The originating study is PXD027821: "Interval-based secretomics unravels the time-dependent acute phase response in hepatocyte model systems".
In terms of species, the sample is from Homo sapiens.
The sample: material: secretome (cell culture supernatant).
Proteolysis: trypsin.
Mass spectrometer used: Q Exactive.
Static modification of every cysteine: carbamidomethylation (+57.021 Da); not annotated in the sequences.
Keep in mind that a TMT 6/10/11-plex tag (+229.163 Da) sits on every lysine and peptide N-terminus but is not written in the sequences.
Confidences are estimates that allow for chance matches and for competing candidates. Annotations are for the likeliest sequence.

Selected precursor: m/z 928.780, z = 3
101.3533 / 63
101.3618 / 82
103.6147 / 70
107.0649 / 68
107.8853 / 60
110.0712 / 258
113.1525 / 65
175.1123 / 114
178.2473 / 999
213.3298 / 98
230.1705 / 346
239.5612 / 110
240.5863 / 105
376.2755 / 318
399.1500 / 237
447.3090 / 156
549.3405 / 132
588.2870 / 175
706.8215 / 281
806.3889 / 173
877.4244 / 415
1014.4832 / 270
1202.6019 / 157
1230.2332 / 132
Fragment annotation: 376.2755 -> y1 +K | 447.3090 -> y2 +A | 1202.6019 -> y9 | 588.2870 -> b3 +NED | 806.3889 -> b5 +FA | 877.4244 -> b6 +A | 1014.4832 -> b7 +H | 706.8215 -> b11^2 | 399.1500 -> int(PGED) | 110.0712 -> H immonium | 230.1705 -> tag ion
Match: NEDFAAHPGEDAVPTGPDCQAK
Posterior probability: 0.90
Alternatives: nothing close
Elemental formula: C113[13C]8H184N30[15N]2O41S | Monoisotopic mass: 2783.3227 Da | Intensity explained: 57% | Backbone bonds with an ion: 8 of 21 | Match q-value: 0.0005 | Species: Homo sapiens | Precursor neutral mass: 2783.318 Da